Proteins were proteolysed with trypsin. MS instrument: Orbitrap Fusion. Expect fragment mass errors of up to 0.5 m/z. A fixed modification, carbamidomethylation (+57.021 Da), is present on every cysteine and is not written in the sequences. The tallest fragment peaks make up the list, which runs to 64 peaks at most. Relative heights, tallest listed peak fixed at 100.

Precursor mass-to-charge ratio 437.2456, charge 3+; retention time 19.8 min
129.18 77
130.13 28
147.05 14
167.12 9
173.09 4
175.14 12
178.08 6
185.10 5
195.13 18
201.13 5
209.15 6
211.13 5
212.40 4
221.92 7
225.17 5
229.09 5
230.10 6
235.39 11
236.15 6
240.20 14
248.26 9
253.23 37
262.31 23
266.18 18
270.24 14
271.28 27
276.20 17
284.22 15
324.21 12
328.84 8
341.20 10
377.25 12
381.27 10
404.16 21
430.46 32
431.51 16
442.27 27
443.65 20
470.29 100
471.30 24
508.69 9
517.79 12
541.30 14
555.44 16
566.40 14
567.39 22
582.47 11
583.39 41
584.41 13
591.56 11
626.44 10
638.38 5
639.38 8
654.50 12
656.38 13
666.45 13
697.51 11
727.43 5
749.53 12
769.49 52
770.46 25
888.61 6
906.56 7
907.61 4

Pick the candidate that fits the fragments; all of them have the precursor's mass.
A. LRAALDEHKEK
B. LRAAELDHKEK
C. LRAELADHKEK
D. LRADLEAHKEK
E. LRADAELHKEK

Candidate C, LRAELADHKEK.

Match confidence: secure
Matched peaks: {"b4": 470.29, "y1-H2O": 129.18, "b7": 769.49, "b5": 583.39, "b2-NH3": 253.23, "y4++": 271.28, "a4": 442.27, "b7 isotope": 770.46, "b4 isotope": 471.30, "y3": 404.16, "y2": 276.20, "y4": 541.30, "y1": 147.05, "b2": 270.24, "y5": 656.38, "b5 isotope": 584.41, "b9++": 517.79, "b6": 654.50, "b3-NH3 or y8+++": 324.21, "b10++": 582.47, "b3": 341.20, "y5++": 328.84, "b8": 906.56, "y5-H2O": 638.38, "y6": 727.43, "b8 isotope": 907.61}